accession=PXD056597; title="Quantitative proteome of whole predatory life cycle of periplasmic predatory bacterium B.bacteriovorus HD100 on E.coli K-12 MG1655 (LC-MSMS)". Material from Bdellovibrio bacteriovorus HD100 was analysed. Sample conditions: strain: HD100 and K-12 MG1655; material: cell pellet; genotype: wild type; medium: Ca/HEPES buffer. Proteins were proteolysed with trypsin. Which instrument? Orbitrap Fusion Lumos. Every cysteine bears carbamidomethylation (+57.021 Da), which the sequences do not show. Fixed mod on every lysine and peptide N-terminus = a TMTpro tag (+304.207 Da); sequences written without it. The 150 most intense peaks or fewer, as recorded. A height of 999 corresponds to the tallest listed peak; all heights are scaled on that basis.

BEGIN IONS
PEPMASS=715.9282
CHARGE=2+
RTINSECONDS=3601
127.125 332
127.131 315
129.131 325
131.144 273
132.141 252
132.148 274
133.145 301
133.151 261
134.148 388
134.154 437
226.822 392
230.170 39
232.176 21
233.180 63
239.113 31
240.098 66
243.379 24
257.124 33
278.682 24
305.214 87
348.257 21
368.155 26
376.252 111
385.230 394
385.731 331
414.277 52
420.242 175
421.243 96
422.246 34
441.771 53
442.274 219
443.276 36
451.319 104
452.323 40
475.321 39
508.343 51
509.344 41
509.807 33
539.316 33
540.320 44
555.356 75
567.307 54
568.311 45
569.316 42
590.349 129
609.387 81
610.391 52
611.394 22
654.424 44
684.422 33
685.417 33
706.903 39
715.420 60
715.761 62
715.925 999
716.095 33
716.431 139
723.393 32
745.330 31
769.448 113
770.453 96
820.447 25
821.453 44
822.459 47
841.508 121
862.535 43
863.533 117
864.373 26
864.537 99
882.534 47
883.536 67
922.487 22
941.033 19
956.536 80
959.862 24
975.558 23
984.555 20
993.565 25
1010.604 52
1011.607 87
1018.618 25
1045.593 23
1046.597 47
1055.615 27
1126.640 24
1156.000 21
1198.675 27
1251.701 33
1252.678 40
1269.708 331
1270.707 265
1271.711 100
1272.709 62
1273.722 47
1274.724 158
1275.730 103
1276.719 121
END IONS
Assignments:
y1: 451.319
y3: 685.417
y5: 841.508
y6: 956.536
y7: 1055.615
b1: 376.252
b2: 475.321
b3: 590.349
a1: 348.257
p++: 715.925
intact tag: 305.214
reporter ion: 127.125
reporter ion: 127.131
reporter ion: 129.131
reporter ion: 131.144
reporter ion: 132.141
reporter ion: 132.148
reporter ion: 133.145
reporter ion: 133.151
reporter ion: 134.148
reporter ion: 134.154
y1 13C: 452.323
p++ 13C: 716.431
Ranked matches:
1) AVDGVSFK: very likely, 90%
Formula: C53[13C]14H109N11[15N]4O18; Calculated mass: 1429.8426 Da; Mass error: -0.5 ppm; Taxon: Bdellovibrio bacteriovorus